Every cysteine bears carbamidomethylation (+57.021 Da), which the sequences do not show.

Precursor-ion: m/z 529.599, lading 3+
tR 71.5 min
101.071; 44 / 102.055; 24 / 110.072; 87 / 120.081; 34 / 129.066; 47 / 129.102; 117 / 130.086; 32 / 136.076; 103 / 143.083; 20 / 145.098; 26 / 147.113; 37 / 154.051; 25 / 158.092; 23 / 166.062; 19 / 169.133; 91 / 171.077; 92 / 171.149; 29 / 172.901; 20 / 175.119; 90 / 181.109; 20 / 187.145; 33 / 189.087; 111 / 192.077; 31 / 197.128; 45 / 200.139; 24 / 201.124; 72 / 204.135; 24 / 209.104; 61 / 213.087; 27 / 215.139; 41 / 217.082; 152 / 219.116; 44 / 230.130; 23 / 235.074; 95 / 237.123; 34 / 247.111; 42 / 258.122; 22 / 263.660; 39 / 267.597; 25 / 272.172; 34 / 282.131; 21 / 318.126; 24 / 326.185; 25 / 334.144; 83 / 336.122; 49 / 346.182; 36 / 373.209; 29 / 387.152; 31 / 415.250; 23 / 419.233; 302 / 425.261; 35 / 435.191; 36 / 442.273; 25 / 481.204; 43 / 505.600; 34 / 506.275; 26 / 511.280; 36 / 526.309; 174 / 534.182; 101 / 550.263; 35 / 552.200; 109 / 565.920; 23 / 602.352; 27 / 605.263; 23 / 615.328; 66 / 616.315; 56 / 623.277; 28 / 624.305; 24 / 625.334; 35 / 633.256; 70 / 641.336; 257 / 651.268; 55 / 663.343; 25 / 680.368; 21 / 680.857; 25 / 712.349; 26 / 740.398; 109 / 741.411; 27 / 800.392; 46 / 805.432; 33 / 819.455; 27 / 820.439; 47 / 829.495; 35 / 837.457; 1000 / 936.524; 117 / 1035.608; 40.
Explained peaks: imm H 110.072, y1-NH3 158.092, internal VP-CO 169.133, y1 175.119, a2 189.087, internal VP 197.128, b2 217.082, internal M[+15.9949]V-CO 219.116, internal SM[+15.9949] 235.074, internal M[+15.9949]V 247.111, y4^2+ 263.660, b3 318.126, internal SM[+15.9949]V 334.144, internal TSM[+15.9949] 336.122, internal M[+15.9949]VV 346.182, b4-H2O 387.152, y7^2+ 419.233, y3 425.261, internal TSM[+15.9949]V 435.191, y4 526.309, b5-H2O 534.182, internal PVDTH 550.263, b5 552.200, y5-NH3 624.305, b6-H2O 633.256, y5 641.336, b6 651.268, internal PVDTHI 663.343, y6 740.398, y7-H2O 819.455, y7-NH3 820.439, y7 837.457, y8 936.524, y9 1035.608
Candidates, best first:
- TDTSM[+15.9949]VVPVDTHIR [0.99]
Monoisotopic mass: 1585.7770 Da
Share of listed intensity explained: 66%
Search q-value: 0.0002
Protein's organism: Saccharomyces cerevisiae
Observed mass: 1585.775 Da
Termini: one end was not made by the enzyme

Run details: The sample was prepared from Saccharomyces cerevisiae. The sample: material: mitochondria. For digestion, trypsin was used. Instrument = Orbitrap Exploris 480.